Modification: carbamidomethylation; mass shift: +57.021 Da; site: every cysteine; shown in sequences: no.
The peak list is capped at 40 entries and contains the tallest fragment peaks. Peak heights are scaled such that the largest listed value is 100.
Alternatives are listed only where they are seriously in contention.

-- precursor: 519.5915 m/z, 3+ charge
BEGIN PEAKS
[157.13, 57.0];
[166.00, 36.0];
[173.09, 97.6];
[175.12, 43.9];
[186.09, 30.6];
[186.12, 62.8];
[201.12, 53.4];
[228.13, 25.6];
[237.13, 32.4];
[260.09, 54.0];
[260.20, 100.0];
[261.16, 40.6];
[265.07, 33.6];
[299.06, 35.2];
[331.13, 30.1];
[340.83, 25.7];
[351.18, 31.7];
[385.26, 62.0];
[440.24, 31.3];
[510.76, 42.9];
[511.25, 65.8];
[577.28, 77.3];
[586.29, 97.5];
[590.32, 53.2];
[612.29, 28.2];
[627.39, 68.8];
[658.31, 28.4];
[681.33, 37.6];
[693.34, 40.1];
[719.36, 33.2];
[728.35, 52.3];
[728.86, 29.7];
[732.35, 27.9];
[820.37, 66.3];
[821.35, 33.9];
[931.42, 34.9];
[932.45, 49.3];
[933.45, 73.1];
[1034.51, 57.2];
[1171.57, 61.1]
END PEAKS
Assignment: TANVHTIDDTNDIK, probability 99%
PTMs: none
Chemical formula: C64H105N19O26
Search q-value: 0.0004
Fragment ions: 173.09 -> b2 | 260.20 -> y2 | 331.13 -> internal DTN | 351.18 -> internal NVH | 577.28 -> y10-18^2+ | 586.29 -> y10^2+ | 590.32 -> y5 | 728.35 -> y13^2+ | 820.37 -> y7 | 933.45 -> y8 | 1034.51 -> y9 | 1171.57 -> y10

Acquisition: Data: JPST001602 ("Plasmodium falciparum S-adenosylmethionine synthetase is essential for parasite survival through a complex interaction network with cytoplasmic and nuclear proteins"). The sample: organism: Plasmodium falciparum; strain: NF54; extract: streptavidin pull-down of biotinylated proteins; method: nanoLC-MS/MS Orbitrap Exploris 480 DDA positive mode. Protein cleavage by trypsin. Fragmentation technique: HCD.